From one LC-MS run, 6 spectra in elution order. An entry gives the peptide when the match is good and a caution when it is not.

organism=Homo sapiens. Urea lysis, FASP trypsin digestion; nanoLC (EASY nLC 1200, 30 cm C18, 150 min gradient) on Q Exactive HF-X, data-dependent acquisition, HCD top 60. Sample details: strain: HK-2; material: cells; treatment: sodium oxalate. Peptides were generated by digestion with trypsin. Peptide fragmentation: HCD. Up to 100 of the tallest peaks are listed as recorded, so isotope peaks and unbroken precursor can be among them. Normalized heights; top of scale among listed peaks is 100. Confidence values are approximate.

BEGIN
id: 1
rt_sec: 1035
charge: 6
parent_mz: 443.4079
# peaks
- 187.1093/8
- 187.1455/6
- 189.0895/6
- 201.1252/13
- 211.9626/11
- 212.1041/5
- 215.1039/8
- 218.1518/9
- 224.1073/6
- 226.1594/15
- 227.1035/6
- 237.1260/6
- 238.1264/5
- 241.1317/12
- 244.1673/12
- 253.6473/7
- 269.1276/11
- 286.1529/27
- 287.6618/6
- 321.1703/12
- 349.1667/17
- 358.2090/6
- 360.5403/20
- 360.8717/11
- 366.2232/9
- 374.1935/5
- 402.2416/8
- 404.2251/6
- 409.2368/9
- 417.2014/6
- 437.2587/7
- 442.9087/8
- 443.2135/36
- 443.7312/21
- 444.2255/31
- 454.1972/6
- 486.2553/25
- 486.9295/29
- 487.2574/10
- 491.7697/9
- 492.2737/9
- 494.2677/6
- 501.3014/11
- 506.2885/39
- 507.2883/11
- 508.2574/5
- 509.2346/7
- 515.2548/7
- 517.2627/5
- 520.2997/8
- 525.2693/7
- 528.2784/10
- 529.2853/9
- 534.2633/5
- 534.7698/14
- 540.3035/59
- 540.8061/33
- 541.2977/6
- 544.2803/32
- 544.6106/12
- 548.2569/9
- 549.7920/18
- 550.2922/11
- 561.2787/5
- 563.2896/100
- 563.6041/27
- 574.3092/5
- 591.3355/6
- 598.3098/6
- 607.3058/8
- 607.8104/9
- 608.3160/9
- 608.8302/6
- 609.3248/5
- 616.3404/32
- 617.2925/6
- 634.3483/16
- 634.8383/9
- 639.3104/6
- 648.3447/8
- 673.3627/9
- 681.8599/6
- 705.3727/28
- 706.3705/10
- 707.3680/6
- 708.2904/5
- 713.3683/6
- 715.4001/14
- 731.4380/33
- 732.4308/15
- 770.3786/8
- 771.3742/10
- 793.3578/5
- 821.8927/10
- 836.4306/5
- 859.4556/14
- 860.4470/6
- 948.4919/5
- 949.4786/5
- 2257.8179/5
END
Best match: FKM[Oxidation]PSFGMLSPGKSIEVSVDVSAPK at M+1 (30%); or FKMPSFGM[Oxidation]LSPGKSIEVSVDVSAPK at M+1 (25%); or FKMPSFGMLSP[Oxidation]GKSIEVSVDVSAPK at M+1 (15%)
Interpreted peaks for the first candidate:
ion	m/z
b3++	212.1041
y2+	244.1673
y7++	358.2090
y4+	402.2416
y5+	501.3014
y6-H2O+	598.3098
b5+	607.3058
y6+	616.3404
y19+++	634.3483
y7+	715.4001
b7-H2O+	793.3578
y24+++	836.4306

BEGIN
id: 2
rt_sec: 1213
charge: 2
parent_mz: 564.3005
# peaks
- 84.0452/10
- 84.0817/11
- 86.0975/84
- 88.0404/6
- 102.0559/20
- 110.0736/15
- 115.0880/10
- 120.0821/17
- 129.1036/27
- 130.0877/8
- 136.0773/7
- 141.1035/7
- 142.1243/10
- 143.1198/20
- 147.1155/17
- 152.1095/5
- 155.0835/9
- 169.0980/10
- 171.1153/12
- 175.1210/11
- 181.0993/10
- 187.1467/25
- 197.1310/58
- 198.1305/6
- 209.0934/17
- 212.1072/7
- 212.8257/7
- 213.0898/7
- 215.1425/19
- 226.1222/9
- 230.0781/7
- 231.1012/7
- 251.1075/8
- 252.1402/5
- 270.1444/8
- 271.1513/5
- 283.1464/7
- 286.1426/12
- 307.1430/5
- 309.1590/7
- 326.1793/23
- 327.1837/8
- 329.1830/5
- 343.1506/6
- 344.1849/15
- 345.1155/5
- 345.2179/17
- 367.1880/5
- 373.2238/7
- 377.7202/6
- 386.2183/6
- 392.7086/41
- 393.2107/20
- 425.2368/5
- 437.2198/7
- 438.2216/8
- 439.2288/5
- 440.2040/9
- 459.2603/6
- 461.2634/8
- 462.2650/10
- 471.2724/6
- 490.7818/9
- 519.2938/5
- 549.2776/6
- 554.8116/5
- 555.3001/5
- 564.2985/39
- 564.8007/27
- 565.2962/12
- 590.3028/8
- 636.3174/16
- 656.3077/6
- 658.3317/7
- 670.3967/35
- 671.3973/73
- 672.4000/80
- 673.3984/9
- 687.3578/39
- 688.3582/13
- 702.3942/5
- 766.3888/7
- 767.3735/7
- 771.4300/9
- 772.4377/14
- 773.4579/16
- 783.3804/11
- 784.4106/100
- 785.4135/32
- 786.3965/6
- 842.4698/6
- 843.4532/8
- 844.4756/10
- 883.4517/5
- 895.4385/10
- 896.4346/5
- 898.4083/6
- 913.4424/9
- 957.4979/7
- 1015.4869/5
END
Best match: LTEPPMNPTK (99%)
Elemental formula: C49H82N12O16S | Monoisotopic mass: 1126.5692 Da | Explained intensity: 49% | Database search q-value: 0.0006 | Source protein: Actin-related protein 2 (ACTR2, P61160)
Interpreted peaks:
ion	m/z
immonium E-H2O	84.0452
immonium K-NH3	84.0817
immonium L/I	86.0975
immonium E	102.0559
y1-H2O+	129.1036
y1-NH3+	130.0877
y1+	147.1155
a2+	187.1467
b2-H2O+	197.1310
b2+	215.1425
b3-H2O+	326.1793
b3-H2O+ 13C	327.1837
b3+	344.1849
y3+	345.2179
y7++	392.7086
y7++ 13C	393.2107
int(PPMN)	440.2040
y4+	459.2603
parent-H2O++	555.3001
parent++	564.2985
parent++ 13C	564.8007
y5+	590.3028
y6+	687.3578
y6+ 13C	688.3582
b7+	783.3804
y7+	784.4106
y7+ 13C	785.4135
y8-H2O+	895.4385
y8-H2O+ 13C	896.4346

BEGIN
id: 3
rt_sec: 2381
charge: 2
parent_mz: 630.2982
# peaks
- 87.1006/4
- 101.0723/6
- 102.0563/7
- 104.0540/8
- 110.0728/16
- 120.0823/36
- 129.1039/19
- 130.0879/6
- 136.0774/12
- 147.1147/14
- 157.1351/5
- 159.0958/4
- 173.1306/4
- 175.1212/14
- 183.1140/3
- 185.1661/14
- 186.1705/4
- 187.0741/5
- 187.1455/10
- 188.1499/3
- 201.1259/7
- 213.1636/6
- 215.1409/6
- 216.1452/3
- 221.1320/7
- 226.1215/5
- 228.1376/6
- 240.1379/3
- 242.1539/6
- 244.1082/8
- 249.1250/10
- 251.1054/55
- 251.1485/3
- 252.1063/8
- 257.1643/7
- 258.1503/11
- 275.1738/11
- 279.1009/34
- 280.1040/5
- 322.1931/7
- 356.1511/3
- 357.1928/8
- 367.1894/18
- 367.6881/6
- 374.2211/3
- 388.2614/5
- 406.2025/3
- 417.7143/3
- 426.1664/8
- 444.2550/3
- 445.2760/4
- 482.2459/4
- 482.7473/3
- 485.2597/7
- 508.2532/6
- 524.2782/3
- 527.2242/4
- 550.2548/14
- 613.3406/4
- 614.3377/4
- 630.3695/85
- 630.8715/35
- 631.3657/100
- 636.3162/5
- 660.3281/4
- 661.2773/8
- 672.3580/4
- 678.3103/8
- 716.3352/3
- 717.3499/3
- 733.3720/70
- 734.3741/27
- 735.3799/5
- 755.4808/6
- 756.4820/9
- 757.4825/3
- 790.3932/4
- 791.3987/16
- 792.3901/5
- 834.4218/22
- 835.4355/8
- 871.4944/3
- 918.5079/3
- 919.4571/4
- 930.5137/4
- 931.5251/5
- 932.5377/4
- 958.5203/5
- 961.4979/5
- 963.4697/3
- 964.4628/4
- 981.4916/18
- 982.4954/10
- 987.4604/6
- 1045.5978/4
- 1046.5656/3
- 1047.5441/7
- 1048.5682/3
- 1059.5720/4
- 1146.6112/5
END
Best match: DYFTPQGEFR (99%)
Elemental formula: C58H78N14O18 | Monoisotopic mass: 1258.5619 Da | Explained intensity: 40% | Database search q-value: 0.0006 | Source protein: Dolichyl-diphosphooligosaccharide--protein glycosyltransferase subunit STT3B (STT3B, Q8TCJ2)
Interpreted peaks:
ion	m/z
immonium Q	101.0723
immonium E	102.0563
immonium F	120.0823
immonium Y	136.0774
y1+	175.1212
int(GE)	187.0741
int(FT-CO)	221.1320
int(PQ)	226.1215
int(FT)	249.1250
a2+	251.1054
a2+ 13C	252.1063
b2+	279.1009
b2+ 13C	280.1040
y2+	322.1931
y6++	367.1894
y6++ 13C	367.6881
y7++	417.7143
y8-H2O++	482.2459
y8-H2O++ 13C	482.7473
y4+	508.2532
b4+	527.2242
y5+	636.3162
y6+	733.3720
y6+ 13C	734.3741
y6+ 13C2	735.3799
y7+	834.4218
y8-NH3+	964.4628
y8+	981.4916
y8+ 13C	982.4954

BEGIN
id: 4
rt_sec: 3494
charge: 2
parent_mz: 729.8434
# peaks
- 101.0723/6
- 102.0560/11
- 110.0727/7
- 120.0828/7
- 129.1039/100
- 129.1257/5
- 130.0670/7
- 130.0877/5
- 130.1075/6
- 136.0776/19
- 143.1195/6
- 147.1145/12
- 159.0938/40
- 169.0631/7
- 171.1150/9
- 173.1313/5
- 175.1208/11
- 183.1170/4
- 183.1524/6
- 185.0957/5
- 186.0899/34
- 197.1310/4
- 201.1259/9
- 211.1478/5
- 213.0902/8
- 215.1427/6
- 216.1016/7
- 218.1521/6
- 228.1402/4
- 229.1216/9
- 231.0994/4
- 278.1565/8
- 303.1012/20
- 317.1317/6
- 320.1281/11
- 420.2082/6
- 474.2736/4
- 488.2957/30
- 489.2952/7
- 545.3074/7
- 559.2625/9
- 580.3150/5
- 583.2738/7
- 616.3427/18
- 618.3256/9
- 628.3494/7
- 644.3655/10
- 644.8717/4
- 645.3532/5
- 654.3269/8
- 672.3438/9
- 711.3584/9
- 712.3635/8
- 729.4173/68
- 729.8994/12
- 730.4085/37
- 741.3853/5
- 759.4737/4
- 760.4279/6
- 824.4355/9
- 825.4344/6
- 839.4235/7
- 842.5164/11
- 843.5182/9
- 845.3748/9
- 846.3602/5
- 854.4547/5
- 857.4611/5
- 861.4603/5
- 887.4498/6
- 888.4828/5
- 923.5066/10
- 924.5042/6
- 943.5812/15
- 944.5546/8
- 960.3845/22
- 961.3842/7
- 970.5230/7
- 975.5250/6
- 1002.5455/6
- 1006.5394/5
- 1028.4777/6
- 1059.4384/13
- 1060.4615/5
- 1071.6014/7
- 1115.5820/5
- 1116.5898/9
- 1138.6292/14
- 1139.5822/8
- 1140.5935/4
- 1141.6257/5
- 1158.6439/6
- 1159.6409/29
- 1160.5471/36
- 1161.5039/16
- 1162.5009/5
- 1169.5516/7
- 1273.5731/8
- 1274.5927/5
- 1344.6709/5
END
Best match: GQITVDMMYGGMR (75%)
Interpreted peaks:
ion	m/z
immonium Q	101.0723
immonium Y	136.0776
b2-NH3+	169.0631
y1+	175.1208
b2+	186.0899
y4+	420.2082
y5+	583.2738
y8+	960.3845
y8+ 13C	961.3842
y9+	1059.4384
y11+	1273.5731

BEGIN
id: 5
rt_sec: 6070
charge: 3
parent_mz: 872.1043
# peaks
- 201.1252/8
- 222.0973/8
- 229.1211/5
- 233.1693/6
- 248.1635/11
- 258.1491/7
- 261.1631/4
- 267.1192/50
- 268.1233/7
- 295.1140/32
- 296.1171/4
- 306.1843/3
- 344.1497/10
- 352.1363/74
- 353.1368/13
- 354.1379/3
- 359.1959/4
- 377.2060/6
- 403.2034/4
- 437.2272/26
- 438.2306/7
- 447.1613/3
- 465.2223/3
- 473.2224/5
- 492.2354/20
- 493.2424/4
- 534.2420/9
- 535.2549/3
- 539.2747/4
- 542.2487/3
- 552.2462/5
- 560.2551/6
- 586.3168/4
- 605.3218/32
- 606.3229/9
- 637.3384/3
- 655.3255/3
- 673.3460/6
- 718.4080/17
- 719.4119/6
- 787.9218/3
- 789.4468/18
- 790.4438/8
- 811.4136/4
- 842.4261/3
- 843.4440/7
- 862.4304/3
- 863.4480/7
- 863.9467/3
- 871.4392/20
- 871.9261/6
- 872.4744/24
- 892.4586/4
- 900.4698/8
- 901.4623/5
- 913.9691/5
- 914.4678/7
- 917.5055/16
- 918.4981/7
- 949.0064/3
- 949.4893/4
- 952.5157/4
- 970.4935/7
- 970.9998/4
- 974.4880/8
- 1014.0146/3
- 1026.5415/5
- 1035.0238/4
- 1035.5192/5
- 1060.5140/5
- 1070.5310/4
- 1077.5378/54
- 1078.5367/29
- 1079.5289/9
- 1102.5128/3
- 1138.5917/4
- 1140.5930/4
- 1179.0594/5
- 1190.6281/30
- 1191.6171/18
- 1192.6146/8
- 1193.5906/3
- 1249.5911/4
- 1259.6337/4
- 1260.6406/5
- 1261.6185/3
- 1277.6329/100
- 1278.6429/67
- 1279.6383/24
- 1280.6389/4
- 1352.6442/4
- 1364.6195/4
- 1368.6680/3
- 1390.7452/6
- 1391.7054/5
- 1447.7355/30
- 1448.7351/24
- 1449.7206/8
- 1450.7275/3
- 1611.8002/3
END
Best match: no peptide assigned

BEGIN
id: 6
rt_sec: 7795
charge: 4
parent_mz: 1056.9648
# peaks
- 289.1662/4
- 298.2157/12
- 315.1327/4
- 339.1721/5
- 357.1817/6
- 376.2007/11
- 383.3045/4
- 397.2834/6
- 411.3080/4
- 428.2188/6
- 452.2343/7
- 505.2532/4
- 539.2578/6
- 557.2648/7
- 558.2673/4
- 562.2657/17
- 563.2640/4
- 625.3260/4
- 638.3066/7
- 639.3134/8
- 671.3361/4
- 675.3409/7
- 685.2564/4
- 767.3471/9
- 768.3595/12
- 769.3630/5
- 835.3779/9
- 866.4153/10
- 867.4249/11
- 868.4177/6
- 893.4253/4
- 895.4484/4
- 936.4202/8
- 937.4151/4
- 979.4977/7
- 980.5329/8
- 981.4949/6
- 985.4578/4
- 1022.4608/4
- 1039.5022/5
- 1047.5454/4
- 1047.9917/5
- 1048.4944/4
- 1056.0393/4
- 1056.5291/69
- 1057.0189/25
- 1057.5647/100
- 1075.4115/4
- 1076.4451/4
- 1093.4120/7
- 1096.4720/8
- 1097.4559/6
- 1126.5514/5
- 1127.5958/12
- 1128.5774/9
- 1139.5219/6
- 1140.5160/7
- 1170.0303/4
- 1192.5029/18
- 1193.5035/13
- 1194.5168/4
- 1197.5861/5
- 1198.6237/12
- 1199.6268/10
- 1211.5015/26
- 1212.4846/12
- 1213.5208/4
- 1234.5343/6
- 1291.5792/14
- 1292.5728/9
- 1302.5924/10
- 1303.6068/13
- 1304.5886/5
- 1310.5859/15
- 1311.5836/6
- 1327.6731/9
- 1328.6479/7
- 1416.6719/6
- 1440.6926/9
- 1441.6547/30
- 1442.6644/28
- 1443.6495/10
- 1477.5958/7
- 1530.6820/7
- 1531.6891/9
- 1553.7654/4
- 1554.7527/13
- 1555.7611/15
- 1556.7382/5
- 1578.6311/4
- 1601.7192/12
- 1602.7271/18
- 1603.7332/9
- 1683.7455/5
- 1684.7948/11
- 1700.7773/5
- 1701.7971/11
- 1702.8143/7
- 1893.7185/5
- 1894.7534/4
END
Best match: C[Pyro-carbamidomethyl]FDHAAGTSYVVGETWEKPYQGWMMVDC[Carbamidomethyl]TC[Carbamidomethyl]LGEGSGR (35%)
Interpreted peaks:
ion	m/z
y4+	376.2007
y6+	562.2657
y6+ 13C	563.2640
y7+	675.3409
b6+	685.2564
y8+	835.3779
y9+	936.4202
y9+ 13C	937.4151
b10-H2O+	1075.4115
b10+	1093.4120
y10+	1096.4720
b11+	1192.5029
b11+ 13C	1193.5035
b11+ 13C2	1194.5168
y11+	1211.5015
b14+	1477.5958
b15+	1578.6311